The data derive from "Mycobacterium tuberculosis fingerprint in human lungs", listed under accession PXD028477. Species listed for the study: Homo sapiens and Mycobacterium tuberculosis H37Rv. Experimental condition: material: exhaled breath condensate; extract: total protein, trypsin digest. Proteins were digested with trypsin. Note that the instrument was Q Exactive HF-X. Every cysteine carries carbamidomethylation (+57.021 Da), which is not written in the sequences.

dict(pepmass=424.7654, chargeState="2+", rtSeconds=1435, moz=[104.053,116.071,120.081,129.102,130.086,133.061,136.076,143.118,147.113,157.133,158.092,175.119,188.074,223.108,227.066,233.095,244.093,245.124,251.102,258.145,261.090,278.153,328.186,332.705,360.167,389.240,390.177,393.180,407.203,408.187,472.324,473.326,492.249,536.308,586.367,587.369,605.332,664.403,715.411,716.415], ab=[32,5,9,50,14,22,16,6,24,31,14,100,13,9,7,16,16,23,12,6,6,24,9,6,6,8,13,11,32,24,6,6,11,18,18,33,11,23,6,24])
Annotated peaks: {"y1+": 147.113, "y3+": 389.240, "y4+": 536.308, "y5+": 664.403, "y5++": 332.705, "y1-H2O+": 129.102, "y1-NH3+": 130.086, "y2-H2O+": 258.145, "a2+": 157.133, "imm. F": 120.081}
Top hit: LAKFLEK
Confidence: strong, 95%
Not ruled out: none
Formula: C41H69N9O10; Cleavages seen: 4 of 6